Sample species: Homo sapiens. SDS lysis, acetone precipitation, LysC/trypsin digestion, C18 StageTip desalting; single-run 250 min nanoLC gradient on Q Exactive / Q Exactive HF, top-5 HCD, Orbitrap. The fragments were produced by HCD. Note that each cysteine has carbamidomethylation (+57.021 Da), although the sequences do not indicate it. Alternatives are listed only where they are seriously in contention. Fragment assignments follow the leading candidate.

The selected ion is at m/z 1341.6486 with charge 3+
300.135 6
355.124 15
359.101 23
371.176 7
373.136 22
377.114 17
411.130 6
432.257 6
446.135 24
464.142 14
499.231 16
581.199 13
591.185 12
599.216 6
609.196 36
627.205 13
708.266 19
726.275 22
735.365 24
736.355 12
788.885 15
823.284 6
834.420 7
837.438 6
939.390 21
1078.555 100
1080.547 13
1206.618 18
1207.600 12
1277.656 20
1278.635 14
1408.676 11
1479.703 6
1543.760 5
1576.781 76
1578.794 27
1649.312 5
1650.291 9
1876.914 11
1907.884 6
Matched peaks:
m/z 432.257: y3 +ERK
m/z 735.365: y6 +SSE
m/z 834.420: y7 +V
m/z 1078.555: y9 +PF
m/z 1206.618: y10 +Q
m/z 1277.656: y11 +A
m/z 1408.676: y12 +M
m/z 1479.703: y13 +A
m/z 1576.781: y14 +P
m/z 788.885: y14++
m/z 939.390: b7
m/z 300.135: internal-PAM
m/z 371.176: internal-PAMA
m/z 499.231: internal-PAMAQ
Assignment: [Carbamyl]-SCGFCRKEDVSGAISHLSLGEIPAMAQPFVSSEERK [90%]
PTMs: carbamylation on the N-terminus; Theoretical neutral mass: 4021.9085 Da; Error: +3.9 ppm; Share of listed intensity explained: 48%; Cleavages seen: 10 of 35; Observed mass: 4021.924 Da